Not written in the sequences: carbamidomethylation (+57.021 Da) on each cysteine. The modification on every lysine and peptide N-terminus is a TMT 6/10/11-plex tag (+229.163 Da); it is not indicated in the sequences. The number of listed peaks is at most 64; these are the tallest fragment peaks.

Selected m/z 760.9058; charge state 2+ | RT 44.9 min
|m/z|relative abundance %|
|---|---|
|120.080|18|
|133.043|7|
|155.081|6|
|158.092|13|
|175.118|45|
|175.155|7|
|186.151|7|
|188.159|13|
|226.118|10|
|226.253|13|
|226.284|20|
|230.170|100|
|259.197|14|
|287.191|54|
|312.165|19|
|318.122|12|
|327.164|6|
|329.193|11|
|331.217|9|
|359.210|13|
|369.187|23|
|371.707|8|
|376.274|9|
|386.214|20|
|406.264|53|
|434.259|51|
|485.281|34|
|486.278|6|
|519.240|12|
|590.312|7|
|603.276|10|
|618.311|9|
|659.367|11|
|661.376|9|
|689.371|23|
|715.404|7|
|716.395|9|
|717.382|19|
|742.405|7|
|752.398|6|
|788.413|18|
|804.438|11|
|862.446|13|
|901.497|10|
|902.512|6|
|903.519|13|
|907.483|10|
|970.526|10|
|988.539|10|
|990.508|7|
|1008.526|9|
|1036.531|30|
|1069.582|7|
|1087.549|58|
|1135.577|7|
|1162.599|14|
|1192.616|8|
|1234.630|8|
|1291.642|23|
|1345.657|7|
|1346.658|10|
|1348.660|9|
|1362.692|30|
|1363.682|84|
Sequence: GFPQTFEVGPGR
Confidence: high
Bond coverage: 8 of 11
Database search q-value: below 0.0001
Order not fixed by the main ion series: P3-Q4, T5-F6, P10-G11
Peak assignments:
imm F	120.080
int(GP)	155.081
y1-NH3	158.092
y1	175.118
int(PQ)	226.118
cleaved tag	230.170
a1	259.197
b1	287.191
y3-NH3	312.165
int(PQT)	327.164
y3	329.193
y4-NH3	369.187
y4	386.214
a2	406.264
b2	434.259
y5	485.281
int(PQTFE)	603.276
b4	659.367
b5-H2O	742.405
parent-NH3++	752.398
y8	862.446
b6	907.483
a7	1008.526
b7	1036.531
y10	1087.549
b9	1192.616

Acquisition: Source organism: Homo sapiens. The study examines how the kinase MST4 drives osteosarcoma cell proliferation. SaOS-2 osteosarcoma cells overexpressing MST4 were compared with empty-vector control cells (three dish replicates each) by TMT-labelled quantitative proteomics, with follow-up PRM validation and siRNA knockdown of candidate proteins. The sample: strain: SaOS-2; material: osteosarcoma cells; tmt mix: MST4 overexpression and empty vector control, three replicates each. Cleaved with trypsin. Acquired on Orbitrap Fusion with HCD.